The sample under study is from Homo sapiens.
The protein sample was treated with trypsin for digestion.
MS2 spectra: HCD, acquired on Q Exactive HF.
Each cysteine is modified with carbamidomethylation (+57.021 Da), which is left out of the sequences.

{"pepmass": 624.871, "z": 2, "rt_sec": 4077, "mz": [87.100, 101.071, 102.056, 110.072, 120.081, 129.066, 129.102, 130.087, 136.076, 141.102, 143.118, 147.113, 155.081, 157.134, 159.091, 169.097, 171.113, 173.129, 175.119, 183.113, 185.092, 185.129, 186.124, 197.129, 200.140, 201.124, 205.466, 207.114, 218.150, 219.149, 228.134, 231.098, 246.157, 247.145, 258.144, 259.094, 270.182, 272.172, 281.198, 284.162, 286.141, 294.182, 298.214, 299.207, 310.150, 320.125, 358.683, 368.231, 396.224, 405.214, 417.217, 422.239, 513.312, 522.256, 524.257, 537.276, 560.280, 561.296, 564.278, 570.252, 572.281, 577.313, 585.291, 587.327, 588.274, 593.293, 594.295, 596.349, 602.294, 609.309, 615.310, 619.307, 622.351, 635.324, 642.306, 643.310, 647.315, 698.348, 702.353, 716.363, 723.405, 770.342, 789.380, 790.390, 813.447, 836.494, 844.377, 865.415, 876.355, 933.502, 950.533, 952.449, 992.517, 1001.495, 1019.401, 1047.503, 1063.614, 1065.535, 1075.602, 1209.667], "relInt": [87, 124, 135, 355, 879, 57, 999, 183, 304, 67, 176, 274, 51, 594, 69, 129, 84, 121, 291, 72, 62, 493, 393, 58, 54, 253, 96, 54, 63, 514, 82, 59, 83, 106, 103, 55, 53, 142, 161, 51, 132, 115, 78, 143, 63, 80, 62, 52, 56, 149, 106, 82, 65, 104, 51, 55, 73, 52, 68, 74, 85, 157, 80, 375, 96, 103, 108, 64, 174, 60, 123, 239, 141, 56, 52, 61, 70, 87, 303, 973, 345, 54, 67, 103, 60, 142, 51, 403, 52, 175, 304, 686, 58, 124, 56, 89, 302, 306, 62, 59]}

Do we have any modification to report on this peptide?
No, none to report.

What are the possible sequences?
1. GKLNITSLQFK, firm

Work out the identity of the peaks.
129.102: y1-H2O
120.081: immonium F
186.124: b2
723.405: y6
950.533: y8
1063.614: y9
147.113: y1
130.087: y1-NH3
933.502: y8-NH3
281.198: b3-H2O
405.214: y3-NH3
299.207: b3
836.494: y7
622.351: y5
169.097: b2-NH3
101.071: immonium Q
294.182: y2
422.239: y3
396.224: b4-NH3

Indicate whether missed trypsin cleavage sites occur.
The count is 1, after K2.

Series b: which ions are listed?
b2 and b3.

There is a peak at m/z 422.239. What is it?
The ion at m/z 422.239 is y3, corresponding to the last 3 residues (QFK), charge 1+.

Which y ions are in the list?
y1, y2, y3, y5, y6, y7, y8 and y9.